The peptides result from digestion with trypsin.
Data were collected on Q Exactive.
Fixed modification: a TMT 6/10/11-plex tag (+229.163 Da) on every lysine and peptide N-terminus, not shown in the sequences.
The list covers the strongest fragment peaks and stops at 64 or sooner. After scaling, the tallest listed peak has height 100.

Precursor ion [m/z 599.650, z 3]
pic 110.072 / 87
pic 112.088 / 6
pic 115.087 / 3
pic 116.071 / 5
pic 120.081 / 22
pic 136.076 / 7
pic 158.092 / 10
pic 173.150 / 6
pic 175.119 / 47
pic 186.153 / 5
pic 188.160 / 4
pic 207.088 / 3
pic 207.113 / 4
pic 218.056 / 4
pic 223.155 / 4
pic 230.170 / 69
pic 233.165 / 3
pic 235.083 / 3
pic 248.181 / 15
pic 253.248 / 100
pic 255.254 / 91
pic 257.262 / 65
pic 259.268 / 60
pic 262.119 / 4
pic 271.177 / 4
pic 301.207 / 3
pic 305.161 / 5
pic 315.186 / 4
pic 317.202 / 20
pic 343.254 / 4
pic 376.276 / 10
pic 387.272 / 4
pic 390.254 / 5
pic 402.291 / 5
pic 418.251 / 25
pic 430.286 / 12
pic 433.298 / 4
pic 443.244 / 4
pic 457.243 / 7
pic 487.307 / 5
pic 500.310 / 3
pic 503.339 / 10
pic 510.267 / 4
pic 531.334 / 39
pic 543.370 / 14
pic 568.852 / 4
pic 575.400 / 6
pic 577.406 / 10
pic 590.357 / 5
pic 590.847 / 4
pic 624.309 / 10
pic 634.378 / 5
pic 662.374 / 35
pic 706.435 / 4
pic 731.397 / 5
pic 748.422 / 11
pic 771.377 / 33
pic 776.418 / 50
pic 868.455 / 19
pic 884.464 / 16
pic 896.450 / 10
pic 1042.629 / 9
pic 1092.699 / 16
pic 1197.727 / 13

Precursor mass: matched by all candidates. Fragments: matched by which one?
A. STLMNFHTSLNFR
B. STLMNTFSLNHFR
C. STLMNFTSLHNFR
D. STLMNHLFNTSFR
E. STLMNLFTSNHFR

The answer is D, STLMNHLFNTSFR. b and y ions matched in the spectrum: 6 for A, 6 for B, 6 for C, 11 for D and 6 for E.

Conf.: near certain, 99%
Annotated peaks: 175.119 is y1 | 510.267 is y4 | 624.309 is y5 | 771.377 is y6 | 884.464 is y7 | 317.202 is b1 | 418.251 is b2 | 531.334 is b3 | 662.374 is b4 | 776.418 is b5 | 457.243 is b6++ | 158.092 is y1-NH3 | 305.161 is y2-NH3 | 896.450 is b6-NH3 | 390.254 is a2 | 503.339 is a3 | 634.378 is a4 | 748.422 is a5 | 262.119 is internal FN | 110.072 is Imm-H | 112.088 is Imm-R-NH3 | 120.081 is Imm-F | 230.170 is whole tag